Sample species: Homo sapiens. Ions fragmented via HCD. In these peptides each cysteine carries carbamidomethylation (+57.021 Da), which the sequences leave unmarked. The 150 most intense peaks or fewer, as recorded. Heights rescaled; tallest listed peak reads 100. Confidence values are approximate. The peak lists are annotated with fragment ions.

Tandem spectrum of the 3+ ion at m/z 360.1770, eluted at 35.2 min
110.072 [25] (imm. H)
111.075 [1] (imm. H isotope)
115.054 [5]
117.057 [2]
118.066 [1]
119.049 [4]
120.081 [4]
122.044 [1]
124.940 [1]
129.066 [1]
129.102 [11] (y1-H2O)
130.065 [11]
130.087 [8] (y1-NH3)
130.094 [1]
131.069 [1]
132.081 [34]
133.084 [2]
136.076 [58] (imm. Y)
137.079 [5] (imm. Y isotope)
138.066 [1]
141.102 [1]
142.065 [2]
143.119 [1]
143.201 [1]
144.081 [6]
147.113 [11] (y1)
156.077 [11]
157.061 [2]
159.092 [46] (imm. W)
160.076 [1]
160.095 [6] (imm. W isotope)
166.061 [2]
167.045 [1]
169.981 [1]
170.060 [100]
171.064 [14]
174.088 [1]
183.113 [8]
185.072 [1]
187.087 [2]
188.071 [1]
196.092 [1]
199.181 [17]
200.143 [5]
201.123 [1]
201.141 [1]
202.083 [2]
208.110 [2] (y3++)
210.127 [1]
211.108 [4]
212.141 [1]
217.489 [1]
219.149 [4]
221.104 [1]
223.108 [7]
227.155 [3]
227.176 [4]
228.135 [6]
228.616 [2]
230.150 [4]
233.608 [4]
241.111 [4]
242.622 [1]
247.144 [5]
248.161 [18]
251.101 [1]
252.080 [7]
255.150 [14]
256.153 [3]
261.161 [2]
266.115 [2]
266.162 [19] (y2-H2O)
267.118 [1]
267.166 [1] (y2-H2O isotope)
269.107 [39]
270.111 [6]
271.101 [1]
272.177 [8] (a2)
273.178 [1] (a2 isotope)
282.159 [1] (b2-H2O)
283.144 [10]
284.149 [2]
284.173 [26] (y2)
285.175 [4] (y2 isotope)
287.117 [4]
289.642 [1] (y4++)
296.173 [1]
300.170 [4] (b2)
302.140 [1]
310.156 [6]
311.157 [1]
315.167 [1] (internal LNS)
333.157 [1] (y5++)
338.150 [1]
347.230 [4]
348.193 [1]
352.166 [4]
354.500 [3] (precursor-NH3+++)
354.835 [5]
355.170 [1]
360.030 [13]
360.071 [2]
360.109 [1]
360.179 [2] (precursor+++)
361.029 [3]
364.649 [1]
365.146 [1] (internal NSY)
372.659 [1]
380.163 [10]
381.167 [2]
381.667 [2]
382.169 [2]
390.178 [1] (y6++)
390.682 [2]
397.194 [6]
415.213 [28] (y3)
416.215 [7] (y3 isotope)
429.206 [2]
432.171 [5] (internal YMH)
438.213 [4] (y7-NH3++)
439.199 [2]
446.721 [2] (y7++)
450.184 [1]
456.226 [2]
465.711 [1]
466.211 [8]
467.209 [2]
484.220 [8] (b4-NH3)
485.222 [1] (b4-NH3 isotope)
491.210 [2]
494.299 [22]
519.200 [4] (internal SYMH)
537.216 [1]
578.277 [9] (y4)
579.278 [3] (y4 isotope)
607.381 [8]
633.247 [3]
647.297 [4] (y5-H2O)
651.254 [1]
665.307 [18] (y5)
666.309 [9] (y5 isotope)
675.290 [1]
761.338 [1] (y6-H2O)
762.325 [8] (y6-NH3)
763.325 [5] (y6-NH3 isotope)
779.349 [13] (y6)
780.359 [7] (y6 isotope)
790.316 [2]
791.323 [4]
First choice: WLNSYMHK (almost certain)
Error: +2.4 ppm; Explained intensity: 42%; Cleavages seen: 7 of 7; Species: Homo sapiens; Precursor neutral mass: 1077.509 Da